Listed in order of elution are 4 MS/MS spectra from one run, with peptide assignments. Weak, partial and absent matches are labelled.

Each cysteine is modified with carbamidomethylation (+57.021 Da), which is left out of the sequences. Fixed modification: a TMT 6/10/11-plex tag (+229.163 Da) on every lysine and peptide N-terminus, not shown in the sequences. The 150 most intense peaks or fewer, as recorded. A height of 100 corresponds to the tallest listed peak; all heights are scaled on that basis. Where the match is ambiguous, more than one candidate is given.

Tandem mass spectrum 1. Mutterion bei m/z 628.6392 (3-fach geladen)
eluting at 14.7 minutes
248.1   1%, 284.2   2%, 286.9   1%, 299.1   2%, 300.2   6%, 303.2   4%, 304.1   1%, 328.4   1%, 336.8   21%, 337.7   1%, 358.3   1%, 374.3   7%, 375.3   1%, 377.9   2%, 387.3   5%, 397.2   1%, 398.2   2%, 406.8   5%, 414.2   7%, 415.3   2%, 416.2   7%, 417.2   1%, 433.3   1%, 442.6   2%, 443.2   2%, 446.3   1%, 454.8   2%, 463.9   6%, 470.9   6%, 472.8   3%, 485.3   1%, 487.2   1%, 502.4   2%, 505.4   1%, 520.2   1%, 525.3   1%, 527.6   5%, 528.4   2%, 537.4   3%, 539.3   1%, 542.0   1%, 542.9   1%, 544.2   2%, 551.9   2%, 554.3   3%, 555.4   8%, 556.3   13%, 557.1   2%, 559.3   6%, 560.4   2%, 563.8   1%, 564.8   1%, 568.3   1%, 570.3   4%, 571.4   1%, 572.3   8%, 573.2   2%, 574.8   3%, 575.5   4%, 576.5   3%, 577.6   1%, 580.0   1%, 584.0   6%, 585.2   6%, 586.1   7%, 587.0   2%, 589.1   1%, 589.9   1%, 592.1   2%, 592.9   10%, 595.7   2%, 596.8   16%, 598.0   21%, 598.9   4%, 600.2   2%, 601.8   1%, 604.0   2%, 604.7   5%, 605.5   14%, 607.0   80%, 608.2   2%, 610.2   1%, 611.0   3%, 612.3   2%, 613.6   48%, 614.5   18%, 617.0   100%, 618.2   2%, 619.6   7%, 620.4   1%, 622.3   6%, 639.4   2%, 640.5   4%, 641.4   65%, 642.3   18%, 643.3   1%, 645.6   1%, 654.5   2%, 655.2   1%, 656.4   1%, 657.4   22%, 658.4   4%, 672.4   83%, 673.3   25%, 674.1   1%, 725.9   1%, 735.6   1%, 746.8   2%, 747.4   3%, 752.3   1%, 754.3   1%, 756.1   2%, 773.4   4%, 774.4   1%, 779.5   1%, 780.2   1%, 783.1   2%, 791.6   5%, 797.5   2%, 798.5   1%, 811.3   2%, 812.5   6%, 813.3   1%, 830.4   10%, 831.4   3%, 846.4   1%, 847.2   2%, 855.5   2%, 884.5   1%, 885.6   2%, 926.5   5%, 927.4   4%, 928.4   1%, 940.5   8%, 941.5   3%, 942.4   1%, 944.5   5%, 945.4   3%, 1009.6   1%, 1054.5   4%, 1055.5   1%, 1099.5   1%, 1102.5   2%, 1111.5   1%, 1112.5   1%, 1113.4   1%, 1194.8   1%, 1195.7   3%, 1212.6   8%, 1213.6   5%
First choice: GEP[+15.9949]GAPGENGTP[+15.9949]GQAGAR
Confidence: 40%
Alternatives: GEPGAP[+15.9949]GENGTP[+15.9949]GQAGAR [30%]; other [30%]
Observed mass: 1882.896 Da
Annotated peaks for the leading candidate:
| m/z | ion |
|---|---|
| 303.2 | y3 |
| 374.3 | y4 |
| 502.4 | y5 |
| 559.3 | y6 |
| 672.4 | y7 |
| 336.8 | y7(2+) |
| 773.4 | y8 |
| 830.4 | y9 |
| 944.5 | y10 |
| 472.8 | y10(2+) |
| 537.4 | y11(2+) |
| 416.2 | b2 |
| 657.4 | b5 |
| 940.5 | b8 |
| 1054.5 | b9 |
| 556.3 | b10(2+) |
| 1212.6 | b11 |
| 607.0 | b11(2+) |
| 812.5 | y9-H2O |
| 926.5 | y10-H2O |
| 605.5 | y13-H2O(2+) |
| 598.0 | b11-H2O(2+) |
| 375.3 | y4 M+1 |
| 417.2 | b2 M+1 |
| 560.4 | y6 M+1 |
| 658.4 | b5 M+1 |
| 673.3 | y7 M+1 |
| 774.4 | y8 M+1 |
| 813.3 | y9-H2O M+1 |
| 831.4 | y9 M+1 |
| 941.5 | b8 M+1 |
| 945.4 | y10 M+1 |
| 1055.5 | b9 M+1 |
| 1213.6 | b11 M+1 |

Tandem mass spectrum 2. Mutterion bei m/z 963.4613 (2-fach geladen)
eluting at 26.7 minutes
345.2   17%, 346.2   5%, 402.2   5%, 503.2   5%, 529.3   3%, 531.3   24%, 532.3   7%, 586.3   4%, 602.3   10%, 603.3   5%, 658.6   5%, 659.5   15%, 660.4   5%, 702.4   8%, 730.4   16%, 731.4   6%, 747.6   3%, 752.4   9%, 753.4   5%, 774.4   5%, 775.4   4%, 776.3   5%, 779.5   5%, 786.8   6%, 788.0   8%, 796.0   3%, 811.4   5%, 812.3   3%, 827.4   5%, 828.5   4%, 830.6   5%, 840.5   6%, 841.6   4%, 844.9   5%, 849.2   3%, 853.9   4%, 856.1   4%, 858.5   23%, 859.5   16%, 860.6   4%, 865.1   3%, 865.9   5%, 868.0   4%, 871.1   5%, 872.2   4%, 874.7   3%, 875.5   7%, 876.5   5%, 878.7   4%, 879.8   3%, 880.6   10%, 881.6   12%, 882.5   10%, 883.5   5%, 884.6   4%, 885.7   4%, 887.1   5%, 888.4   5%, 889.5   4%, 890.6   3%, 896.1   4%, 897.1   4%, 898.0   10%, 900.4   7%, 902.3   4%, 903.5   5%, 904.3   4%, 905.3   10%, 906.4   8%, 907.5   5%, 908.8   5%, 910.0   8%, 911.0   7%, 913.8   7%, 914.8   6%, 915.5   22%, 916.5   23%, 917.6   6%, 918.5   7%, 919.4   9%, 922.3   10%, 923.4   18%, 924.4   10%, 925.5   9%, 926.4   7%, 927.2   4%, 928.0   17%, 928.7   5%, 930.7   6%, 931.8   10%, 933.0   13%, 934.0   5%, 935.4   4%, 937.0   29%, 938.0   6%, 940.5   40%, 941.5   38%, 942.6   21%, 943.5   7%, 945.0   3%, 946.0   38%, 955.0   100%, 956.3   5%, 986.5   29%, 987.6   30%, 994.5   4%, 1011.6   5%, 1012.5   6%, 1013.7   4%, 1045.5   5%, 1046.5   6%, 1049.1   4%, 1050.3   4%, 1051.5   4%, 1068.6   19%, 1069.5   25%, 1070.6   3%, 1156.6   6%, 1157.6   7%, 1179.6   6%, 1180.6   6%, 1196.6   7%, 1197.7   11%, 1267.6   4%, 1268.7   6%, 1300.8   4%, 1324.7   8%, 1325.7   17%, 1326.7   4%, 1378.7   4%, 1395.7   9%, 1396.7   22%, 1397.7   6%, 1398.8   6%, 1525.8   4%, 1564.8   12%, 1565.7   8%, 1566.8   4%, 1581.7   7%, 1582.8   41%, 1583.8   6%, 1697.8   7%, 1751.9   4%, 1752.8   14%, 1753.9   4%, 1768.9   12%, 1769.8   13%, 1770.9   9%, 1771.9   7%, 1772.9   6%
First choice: DGEAGAQGAP[+15.9949]GP[+15.9949]AGPAGER
Confidence: 65%
Alternatives: DGEAGAQGAP[+15.9949]GPAGP[+15.9949]AGER [5%]; other [30%]
Observed mass: 1924.908 Da
Annotated peaks for the leading candidate:
| m/z | ion |
|---|---|
| 529.3 | y5 |
| 586.3 | y6 |
| 827.4 | y9 |
| 940.5 | y10 |
| 1011.6 | y11 |
| 1068.6 | y12 |
| 1196.6 | y13 |
| 1267.6 | y14 |
| 1324.7 | y15 |
| 1395.7 | y16 |
| 1581.7 | y18 |
| 345.2 | b1 |
| 402.2 | b2 |
| 531.3 | b3 |
| 602.3 | b4 |
| 659.5 | b5 |
| 730.4 | b6 |
| 858.5 | b7 |
| 915.5 | b8 |
| 986.5 | b9 |
| 1156.6 | b11 |
| 1751.9 | b18 |
| 752.4 | y8-H2O |
| 923.4 | y10-NH3 |
| 1179.6 | y13-NH3 |
| 1378.7 | y16-NH3 |
| 1564.8 | y18-NH3 |
| 840.5 | b7-H2O |
| 503.2 | a3 |
| 702.4 | a6 |
| 532.3 | b3 M+1 |
| 603.3 | b4 M+1 |
| 660.4 | b5 M+1 |
| 731.4 | b6 M+1 |
| 924.4 | y10-NH3 M+1 |

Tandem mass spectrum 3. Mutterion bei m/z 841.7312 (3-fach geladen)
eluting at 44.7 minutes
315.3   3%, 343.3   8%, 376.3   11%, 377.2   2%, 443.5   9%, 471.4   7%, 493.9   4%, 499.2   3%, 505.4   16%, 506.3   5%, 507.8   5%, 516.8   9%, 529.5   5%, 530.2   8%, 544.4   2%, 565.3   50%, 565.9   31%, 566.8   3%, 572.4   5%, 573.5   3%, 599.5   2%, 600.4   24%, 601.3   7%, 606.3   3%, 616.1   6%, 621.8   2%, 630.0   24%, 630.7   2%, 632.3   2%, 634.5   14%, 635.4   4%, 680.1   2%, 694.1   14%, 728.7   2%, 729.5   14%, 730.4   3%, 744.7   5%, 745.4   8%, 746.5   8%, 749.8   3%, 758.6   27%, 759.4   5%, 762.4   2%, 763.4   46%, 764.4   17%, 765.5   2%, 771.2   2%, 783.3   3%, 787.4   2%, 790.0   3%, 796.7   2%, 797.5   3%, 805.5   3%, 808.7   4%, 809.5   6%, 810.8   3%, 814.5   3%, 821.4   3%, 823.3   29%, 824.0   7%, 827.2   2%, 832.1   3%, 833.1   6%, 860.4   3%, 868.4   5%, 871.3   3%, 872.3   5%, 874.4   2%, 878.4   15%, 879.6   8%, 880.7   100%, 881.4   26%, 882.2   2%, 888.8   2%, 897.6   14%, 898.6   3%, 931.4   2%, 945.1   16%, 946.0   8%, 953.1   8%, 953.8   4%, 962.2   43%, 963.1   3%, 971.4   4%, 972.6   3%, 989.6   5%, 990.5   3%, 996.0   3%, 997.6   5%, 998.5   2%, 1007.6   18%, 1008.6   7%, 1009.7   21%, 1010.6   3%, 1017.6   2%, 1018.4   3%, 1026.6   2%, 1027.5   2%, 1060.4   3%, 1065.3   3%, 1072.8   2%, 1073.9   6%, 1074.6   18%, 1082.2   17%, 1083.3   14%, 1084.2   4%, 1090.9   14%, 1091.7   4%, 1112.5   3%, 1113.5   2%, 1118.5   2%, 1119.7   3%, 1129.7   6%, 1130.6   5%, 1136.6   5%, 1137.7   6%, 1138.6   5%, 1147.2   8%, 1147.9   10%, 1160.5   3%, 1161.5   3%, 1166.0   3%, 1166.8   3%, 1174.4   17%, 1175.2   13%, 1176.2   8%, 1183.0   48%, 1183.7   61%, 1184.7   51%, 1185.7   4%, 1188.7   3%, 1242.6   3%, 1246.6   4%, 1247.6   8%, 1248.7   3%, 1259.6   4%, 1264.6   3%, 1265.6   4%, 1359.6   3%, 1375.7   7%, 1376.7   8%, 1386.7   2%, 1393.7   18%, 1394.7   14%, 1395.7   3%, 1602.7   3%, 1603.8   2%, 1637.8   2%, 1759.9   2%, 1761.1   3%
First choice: IQEEREDEQEEDEEEK isolated at M+1
Confidence: 99%
Observed mass: 2522.172 Da (M+1 peak)
Annotated peaks:
| m/z | ion |
|---|---|
| 376.3 | y1 |
| 505.4 | y2 |
| 634.5 | y3 |
| 763.4 | y4 |
| 878.4 | y5 |
| 1007.6 | y6 |
| 1136.6 | y7 |
| 1264.6 | y8 |
| 1393.7 | y9 |
| 1637.8 | y11 |
| 897.6 | y12(2+) |
| 962.2 | y13(2+) |
| 1026.6 | y14(2+) |
| 1090.9 | y15(2+) |
| 343.3 | b1 |
| 471.4 | b2 |
| 600.4 | b3 |
| 729.5 | b4 |
| 443.5 | b5(2+) |
| 1129.7 | b7 |
| 565.3 | b7(2+) |
| 630.0 | b8(2+) |
| 1386.7 | b9 |
| 694.1 | b9(2+) |
| 758.6 | b10(2+) |
| 823.3 | b11(2+) |
| 1759.9 | b12 |
| 880.7 | b12(2+) |
| 945.1 | b13(2+) |
| 1009.7 | b14(2+) |
| 745.4 | y4-H2O |
| 997.6 | b6-NH3 |
| 572.4 | a3 |
| 377.2 | y1 M+1 |
| 506.3 | y2 M+1 |
| 601.3 | b3 M+1 |
| 635.4 | y3 M+1 |
| 730.4 | b4 M+1 |
| 764.4 | y4 M+1 |
| 879.6 | y5 M+1 |
| 998.5 | b6-NH3 M+1 |
| 1008.6 | y6 M+1 |
| 1130.6 | b7 M+1 |
| 1394.7 | y9 M+1 |
| 1761.1 | b12 M+1 |

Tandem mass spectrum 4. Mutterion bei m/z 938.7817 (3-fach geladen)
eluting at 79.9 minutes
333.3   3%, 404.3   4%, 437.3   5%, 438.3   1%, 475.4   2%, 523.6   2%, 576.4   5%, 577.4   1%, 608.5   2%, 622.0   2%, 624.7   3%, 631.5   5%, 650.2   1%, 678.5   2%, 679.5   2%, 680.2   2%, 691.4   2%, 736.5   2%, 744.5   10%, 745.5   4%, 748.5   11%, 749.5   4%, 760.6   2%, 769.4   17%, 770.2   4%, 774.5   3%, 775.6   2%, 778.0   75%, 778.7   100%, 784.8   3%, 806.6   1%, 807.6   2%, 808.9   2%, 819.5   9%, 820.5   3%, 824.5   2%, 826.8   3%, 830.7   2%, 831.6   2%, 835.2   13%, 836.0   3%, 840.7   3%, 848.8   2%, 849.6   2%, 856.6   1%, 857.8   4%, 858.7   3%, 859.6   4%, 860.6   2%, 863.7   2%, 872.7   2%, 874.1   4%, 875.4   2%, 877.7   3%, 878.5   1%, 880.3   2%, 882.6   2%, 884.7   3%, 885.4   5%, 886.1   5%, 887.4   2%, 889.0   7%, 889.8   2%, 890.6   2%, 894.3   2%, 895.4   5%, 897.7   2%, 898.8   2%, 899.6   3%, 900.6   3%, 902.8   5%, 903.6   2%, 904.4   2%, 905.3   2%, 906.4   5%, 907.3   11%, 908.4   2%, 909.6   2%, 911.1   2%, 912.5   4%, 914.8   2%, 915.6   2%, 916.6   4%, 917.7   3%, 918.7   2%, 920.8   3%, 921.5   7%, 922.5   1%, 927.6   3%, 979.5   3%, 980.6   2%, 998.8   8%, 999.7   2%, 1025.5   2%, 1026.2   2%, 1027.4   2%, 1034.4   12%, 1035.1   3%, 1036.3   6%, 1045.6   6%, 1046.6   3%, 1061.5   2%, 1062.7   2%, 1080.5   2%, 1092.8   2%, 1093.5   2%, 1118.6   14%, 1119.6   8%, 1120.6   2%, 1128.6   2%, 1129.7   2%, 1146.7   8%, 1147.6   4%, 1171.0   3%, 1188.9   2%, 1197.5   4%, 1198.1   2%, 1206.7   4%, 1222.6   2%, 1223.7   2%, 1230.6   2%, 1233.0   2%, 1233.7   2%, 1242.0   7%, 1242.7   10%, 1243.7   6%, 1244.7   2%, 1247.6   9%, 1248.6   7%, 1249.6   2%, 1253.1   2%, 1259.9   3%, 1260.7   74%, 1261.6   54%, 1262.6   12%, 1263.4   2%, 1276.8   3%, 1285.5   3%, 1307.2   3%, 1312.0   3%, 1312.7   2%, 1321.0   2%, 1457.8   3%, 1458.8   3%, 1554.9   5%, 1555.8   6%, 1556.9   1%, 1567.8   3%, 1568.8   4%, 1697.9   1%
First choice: SEGQLN[+0.9840]GETNPPIEGNQAGDTAASAR
Confidence: 90%
Observed mass: 2813.323 Da
Annotated peaks:
| m/z | ion |
|---|---|
| 333.3 | y3 |
| 404.3 | y4 |
| 576.4 | y6 |
| 748.5 | y8 |
| 819.5 | y9 |
| 1118.6 | y12 |
| 1247.6 | y13 |
| 1457.8 | y15 |
| 1554.9 | y16 |
| 778.0 | y16(2+) |
| 835.2 | y17(2+) |
| 631.5 | b4 |
| 744.5 | b5 |
| 859.6 | b6 |
| 916.6 | b7 |
| 1045.6 | b8 |
| 1146.7 | b9 |
| 1260.7 | b10 |
| 1567.8 | b13 |
| 1034.4 | b18(2+) |
| 1062.7 | b19(2+) |
| 1242.7 | b10-H2O |
| 769.4 | y16-NH3(2+) or y16-H2O(2+) |
| 577.4 | y6 M+1 |
| 745.5 | b5 M+1 |
| 749.5 | y8 M+1 |
| 820.5 | y9 M+1 |
| 860.6 | b6 M+1 |
| 1046.6 | b8 M+1 |
| 1119.6 | y12 M+1 |
| 1248.6 | y13 M+1 |
| 1261.6 | b10 M+1 |
| 1458.8 | y15 M+1 |
| 1568.8 | b13 M+1 |

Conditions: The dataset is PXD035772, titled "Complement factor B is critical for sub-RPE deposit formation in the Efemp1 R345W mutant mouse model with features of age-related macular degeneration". The sample was taken from Mus musculus. Digestion was done with trypsin. Spectra from Orbitrap Fusion Lumos, fragmentation method CID. Expect fragment mass errors of up to 0.5 m/z.